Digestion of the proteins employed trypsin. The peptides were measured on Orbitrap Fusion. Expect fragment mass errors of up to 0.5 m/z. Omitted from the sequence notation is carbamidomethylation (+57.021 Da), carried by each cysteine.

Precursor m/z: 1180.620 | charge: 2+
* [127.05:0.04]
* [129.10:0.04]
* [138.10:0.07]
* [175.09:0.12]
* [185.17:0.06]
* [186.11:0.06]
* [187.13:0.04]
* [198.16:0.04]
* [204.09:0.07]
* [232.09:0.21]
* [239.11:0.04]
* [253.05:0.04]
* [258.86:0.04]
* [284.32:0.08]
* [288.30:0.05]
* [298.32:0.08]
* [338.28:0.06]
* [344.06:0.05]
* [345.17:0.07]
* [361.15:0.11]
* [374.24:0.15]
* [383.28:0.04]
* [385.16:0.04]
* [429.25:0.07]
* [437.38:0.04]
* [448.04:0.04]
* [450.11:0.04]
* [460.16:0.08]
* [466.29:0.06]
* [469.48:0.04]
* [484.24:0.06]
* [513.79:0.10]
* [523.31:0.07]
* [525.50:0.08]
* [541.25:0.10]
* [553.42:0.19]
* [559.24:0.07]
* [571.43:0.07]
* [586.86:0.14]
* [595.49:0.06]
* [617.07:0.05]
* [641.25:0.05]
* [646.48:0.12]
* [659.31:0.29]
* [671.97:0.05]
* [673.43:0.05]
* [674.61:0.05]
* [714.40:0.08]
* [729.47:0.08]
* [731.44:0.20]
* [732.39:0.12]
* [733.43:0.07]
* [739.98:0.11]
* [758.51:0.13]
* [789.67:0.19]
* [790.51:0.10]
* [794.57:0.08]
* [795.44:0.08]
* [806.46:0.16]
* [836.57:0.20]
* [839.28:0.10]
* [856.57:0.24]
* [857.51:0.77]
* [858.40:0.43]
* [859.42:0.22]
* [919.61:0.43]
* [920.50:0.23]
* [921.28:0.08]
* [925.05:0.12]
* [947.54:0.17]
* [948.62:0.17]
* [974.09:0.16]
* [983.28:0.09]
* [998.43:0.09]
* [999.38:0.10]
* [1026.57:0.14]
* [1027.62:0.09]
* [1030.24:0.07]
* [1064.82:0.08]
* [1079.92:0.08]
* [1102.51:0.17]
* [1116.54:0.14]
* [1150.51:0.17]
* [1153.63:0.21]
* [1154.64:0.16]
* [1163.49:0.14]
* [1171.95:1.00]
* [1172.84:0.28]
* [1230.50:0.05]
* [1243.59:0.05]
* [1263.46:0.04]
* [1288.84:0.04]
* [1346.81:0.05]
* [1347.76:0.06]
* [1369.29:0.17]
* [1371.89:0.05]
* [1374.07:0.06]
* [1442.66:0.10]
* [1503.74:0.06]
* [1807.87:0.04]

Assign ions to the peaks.
y1: 175.09
y2: 232.09
y3: 361.15
y7: 731.44
y12: 1288.84
y17: 1807.87
b2: 185.17
b3: 284.32
b5: 553.42
b8: 836.57
b13: 1371.89
y3-NH3: 344.06
y7-NH3: 714.40
a5: 525.50
p-H2O++: 1171.95
y7 iso1: 732.39

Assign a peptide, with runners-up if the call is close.
LAVLRPGEHVLGEEEGGKQEGR - high, 99%

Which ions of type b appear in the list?
b2, b3, b5, b8 and b13.

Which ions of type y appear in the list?
y1, y2, y3, y7, y12 and y17.

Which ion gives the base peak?
The ion p-H2O++ gives the peak at m/z 1171.95; it corresponds to the whole peptide after loss of water.

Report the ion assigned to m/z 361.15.
m/z: 361.15 | Ion: y3 | Description: the last 3 residues (EGR), charge 1+